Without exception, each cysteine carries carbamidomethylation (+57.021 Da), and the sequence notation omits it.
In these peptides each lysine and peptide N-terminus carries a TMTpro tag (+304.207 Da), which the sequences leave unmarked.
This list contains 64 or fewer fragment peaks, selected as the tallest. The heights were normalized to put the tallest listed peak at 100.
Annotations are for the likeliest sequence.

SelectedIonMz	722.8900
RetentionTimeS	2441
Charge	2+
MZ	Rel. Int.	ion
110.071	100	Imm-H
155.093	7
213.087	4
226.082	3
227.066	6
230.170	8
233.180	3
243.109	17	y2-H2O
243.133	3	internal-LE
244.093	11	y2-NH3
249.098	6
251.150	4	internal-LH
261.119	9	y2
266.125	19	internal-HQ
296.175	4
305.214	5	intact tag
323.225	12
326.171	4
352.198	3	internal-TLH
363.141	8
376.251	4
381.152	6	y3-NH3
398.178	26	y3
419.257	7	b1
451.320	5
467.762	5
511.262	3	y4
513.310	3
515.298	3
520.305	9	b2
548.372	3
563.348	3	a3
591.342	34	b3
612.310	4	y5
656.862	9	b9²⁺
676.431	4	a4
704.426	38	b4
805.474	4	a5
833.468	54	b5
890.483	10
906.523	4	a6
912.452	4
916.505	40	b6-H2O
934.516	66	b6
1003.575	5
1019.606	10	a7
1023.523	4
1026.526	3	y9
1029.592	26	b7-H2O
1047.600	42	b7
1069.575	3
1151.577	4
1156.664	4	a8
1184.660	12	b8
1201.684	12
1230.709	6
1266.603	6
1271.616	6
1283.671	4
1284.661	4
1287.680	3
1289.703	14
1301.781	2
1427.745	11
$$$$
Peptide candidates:
#1 NTALETLHQN (high, 99%)
Modifications: only the fixed ones; Elemental formula: C55[13C]7H102N16[15N]2O21; Mass error: +0.8 ppm; Intensity explained: 76%; Backbone bonds with an ion: 9 of 9; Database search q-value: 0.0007; From protein: Actin-related protein 2/3 complex subunit 1A (Arpc1a, Q99PD4); Protein positions: 316-325; Species: Rattus norvegicus; Neutral mass: 1443.765 Da; Termini: one end was not made by the enzyme; Residues the ladder does not order: none

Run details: Species sampled: Rattus norvegicus. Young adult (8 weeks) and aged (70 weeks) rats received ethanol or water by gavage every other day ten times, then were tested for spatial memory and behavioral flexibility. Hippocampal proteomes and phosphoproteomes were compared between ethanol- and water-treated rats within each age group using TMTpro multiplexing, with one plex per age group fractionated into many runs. Experimental condition: material: hippocampus; time: young adult (8 weeks old at start); tmt mix: ethanol gavage and water gavage rats; fraction: 18. The protease used was trypsin. Data were collected on Q Exactive HF.